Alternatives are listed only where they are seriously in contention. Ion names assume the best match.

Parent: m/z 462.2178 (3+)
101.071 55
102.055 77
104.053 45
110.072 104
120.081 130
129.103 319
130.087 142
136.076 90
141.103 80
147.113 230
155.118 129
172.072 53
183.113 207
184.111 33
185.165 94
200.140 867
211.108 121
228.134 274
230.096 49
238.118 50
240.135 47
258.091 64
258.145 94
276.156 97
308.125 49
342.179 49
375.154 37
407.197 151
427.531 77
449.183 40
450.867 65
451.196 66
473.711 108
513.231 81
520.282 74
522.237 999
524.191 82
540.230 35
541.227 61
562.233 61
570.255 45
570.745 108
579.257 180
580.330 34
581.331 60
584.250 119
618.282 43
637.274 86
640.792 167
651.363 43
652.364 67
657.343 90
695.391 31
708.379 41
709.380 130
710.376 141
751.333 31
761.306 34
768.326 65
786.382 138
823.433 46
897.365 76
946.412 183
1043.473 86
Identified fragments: y1 at 147.113, y2 at 276.156, y3 at 407.197, y4 at 520.282, y5 at 657.343, y6 at 786.382, y7 at 946.412, y7++ at 473.711, y8 at 1043.473, y8++ at 522.237, y9++ at 579.257, b2 at 228.134, b3 at 342.179, y1-H2O at 129.103, y1-NH3 at 130.087, y2-H2O at 258.145, y8-H2O++ at 513.231, y9-H2O++ at 570.255, y9-NH3++ at 570.745, b2-NH3 at 211.108, a2 at 200.140, PC[+57.0215]-CO internal at 230.096, PC[+57.0215] internal at 258.091, PC[+57.0215]EH internal at 524.191, PC[+57.0215]EHI internal at 637.274, imm. E at 102.055, imm. M at 104.053, imm. H at 110.072
Proposed peptides:
1. NLNPC[+57.0215]EHIMEK: 99%
Monoisotopic mass: 1383.6275 Da; Bond coverage: 9 of 10; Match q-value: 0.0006; Observed mass: 1383.632 Da; Stretches of unproven order: N1-L2

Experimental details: For digestion, trypsin was used. Run on Orbitrap Exploris 480, fragmented with HCD.